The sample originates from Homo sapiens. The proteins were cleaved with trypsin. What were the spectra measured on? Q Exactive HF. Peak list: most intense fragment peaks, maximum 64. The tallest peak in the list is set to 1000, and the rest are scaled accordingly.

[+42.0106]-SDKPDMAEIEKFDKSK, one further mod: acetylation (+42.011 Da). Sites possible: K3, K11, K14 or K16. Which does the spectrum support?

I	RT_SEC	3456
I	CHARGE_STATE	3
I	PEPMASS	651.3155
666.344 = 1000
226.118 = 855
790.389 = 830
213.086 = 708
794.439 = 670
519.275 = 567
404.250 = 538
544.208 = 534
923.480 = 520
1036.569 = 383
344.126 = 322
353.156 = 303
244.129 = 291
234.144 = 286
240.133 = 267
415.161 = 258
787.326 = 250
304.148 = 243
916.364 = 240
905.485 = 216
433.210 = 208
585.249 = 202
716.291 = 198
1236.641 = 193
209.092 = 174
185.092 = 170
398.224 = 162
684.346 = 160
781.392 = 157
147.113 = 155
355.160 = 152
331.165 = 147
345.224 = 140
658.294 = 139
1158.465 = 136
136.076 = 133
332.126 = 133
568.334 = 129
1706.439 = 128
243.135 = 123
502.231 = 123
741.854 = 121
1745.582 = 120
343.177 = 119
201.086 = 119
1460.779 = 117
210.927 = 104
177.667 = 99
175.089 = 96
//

The site that agrees with y1 at 147.113 and y2 at 234.144 is K14 and not K16. Modification at K14 explains y3 at 404.250, y4 at 519.275 and y5 at 666.344; modification at K11 does not. Placement on K14 fits y5 at 666.344, y13^2+ at 790.389 and y6 at 794.439; placement on K3 does not. The answer is K14, corresponding to [+42.0106]-SDKPDMAEIEKFDK[+42.0106]SK.

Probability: 0.90
Next best: SDK[+42.0106]PDMAEIEKFDK[+42.0106]SK 0.05
Peak identities, taking the likeliest candidate: y5 = 666.344, y13^2+ = 790.389, internal PD = 213.086, y6 = 794.439, y4 = 519.275, y3 = 404.250, internal PDMAE = 544.208, y7 = 923.480, y8 = 1036.569, internal PDM = 344.126, internal DK = 244.129, y2 = 234.144, internal PDMA = 415.161, b7 = 787.326, b8 = 916.364, internal FDK[+42.0106] = 433.210, b5 = 585.249, b6 = 716.291, y10 = 1236.641, internal PD-CO = 185.092, y11^2+ = 684.346, y1 = 147.113, b3-H2O = 355.160, internal MAE = 332.126, internal EI = 243.135, y12^2+ = 741.854, internal AE = 201.086